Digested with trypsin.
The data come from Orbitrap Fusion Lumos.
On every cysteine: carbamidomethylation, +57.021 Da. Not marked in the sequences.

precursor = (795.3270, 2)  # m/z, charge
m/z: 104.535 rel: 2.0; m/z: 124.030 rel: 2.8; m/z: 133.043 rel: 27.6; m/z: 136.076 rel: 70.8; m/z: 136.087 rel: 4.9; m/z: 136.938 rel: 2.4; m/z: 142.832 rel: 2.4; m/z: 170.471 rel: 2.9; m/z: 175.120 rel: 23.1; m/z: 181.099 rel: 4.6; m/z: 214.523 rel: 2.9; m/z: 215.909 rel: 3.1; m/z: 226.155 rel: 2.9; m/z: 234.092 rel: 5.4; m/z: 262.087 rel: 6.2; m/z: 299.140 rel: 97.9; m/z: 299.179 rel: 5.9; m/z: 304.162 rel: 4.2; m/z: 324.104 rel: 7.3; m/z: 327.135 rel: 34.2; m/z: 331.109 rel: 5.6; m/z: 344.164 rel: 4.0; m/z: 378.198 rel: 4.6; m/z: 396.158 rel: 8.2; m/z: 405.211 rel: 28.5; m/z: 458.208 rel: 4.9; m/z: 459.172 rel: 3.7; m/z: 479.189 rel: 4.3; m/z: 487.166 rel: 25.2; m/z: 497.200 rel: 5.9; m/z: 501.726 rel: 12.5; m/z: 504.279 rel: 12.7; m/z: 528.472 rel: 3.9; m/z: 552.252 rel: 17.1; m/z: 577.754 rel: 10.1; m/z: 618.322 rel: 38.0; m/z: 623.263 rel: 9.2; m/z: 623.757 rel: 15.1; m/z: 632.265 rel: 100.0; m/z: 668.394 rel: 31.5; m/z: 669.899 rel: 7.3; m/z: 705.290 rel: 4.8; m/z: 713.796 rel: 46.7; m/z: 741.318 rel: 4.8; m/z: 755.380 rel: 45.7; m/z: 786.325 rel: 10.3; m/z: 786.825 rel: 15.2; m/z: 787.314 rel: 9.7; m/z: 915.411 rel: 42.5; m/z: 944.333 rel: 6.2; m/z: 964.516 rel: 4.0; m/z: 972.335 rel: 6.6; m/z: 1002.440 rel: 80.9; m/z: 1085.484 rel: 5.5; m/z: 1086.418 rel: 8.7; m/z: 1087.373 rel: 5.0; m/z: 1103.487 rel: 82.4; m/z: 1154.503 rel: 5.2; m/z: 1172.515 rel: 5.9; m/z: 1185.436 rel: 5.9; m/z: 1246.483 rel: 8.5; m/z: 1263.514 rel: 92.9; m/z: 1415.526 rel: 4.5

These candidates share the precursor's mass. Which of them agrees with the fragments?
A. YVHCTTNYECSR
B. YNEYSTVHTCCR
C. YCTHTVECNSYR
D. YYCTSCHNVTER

The answer is D. Matched b and y ions by option: 3 for A, 3 for B, 4 for C and 21 for D.

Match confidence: 0.99
Assignments: 175.12: y1 +R, 304.16: y2 +E, 405.21: y3 +T, 504.28: y4 +V, 618.32: y5 +N, 755.38: y6 +H, 378.20: y6^2, 915.41: y7 +C, 458.21: y7^2, 1002.44: y8 +S, 501.73: y8^2, 1103.49: y9 +T, 552.25: y9^2, 1263.51: y10 +C, 632.27: y10^2, 713.80: y11^2 +Y, 327.14: b2 +YY, 487.17: b3 +C, 972.34: b7, 1185.44: b9 +NV, 1415.53: b11 +TE, 1085.48: y9-18, 1246.48: y10-17, 623.26: y10-18^2, 623.76: y10-17^2, 705.29: y11-17^2, 299.14: a2, 459.17: a3, 786.33: precursor-18^2, 786.83: precursor-17^2, 234.09: CT-28 internal, 262.09: CT internal, 324.10: YC internal, 133.04: Imm-C(cam), 136.08: Imm-Y